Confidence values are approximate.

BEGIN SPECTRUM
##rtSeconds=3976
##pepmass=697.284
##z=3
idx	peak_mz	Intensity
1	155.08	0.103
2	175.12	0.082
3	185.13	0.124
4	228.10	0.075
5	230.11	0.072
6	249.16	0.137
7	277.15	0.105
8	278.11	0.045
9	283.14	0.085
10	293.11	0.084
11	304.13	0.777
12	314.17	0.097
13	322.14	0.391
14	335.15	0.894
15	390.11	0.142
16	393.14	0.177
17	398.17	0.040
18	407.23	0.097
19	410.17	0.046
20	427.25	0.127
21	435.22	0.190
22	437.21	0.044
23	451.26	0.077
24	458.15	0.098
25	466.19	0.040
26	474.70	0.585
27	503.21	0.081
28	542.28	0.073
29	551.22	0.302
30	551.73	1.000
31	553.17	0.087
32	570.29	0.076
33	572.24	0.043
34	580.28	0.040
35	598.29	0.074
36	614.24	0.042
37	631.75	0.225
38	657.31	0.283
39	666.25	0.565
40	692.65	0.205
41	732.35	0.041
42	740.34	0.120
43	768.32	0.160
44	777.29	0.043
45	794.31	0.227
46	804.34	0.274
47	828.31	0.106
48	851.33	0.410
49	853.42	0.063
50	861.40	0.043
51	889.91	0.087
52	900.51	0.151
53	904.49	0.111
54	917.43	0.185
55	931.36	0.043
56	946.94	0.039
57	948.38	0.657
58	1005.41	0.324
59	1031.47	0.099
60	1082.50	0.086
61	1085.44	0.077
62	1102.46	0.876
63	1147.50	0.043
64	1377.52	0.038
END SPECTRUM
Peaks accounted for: 175.12 y1; 335.15 y2; 551.22 y4; 666.25 y5; 794.31 y6; 851.33 y7; 948.38 y8; 474.70 y8++; 1005.41 y9; 503.21 y9++; 1102.46 y10; 551.73 y10++; 631.75 y11++; 1377.52 y12; 322.14 b3; 435.22 b4; 598.29 b5; 777.29 y6-NH3; 931.36 y8-NH3; 466.19 y8-NH3++; 1085.44 y10-NH3; 304.13 b3-H2O; 580.28 b5-H2O; 407.23 a4; 570.29 a5; 155.08 int PG; 249.16 int YL-CO; 277.15 int YL; 278.11 int YN; 283.14 int PGQ; 390.11 int NDC(+57.02); 393.14 int YND; 398.17 int PGQD; 437.21 int PGPGQ; 553.17 int YNDC(+57.02); 614.24 int PGQDTD
Peptide: GTYLYNDC(+57.02)PGPGQDTDC(+57.02)R via the M+1 peak (80%) or GTYLYN(+0.98)DC(+57.02)PGPGQDTDC(+57.02)R (10%)
A deamidated peptide is hard to tell from a heavier isotope of the unmodified one.
Organism: Homo sapiens
Neutral mass: 2088.830 Da (M+1 peak)

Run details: Organism: Homo sapiens. The sample: strain: A549; material: cells; treatment: TNF-alpha; extract: FLAG-TNF receptor complex pull-down, in-gel digestion; method: SILAC labelling; fraction: 5. Digestion: trypsin. Fragmented using HCD.